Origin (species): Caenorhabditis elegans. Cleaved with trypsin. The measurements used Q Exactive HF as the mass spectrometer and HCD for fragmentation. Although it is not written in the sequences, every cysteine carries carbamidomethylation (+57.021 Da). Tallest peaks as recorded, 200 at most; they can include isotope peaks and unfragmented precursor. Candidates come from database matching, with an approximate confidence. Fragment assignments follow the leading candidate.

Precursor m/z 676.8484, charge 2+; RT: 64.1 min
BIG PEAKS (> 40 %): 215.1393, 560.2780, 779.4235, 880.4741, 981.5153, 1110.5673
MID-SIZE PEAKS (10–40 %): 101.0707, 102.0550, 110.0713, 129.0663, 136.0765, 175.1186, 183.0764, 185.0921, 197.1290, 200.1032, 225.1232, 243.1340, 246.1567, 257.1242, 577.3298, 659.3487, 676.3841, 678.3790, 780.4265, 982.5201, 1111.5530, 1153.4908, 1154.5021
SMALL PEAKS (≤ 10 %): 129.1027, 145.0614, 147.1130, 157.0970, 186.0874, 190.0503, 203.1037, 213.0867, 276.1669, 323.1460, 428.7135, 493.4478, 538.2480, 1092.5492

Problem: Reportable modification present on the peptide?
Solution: No.

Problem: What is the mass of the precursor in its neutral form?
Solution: From (m/z − 1.00728) × 2 we get 1351.682 Da.

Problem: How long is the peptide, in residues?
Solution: It contains 12 residues.

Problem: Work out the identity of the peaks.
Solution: 175.12 is y1, 276.17 is y2, 577.33 is y5, 779.42 is y7, 880.47 is y8, 981.52 is y9, 1110.57 is y10, 243.13 is b2, 1092.55 is y10-H2O, 225.12 is b2-H2O, 102.06 is a1, 215.14 is a2, 185.09 is TT-H2O internal, 203.10 is TT internal, 780.43 is y7 isotope, 982.52 is y9 isotope

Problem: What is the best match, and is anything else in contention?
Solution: EIETTTTTTVTR, 99%

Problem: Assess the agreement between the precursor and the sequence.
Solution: m/z (calc) = 676.8488; error = -0.6 ppm.

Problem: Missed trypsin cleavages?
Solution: Missed cleavages: none.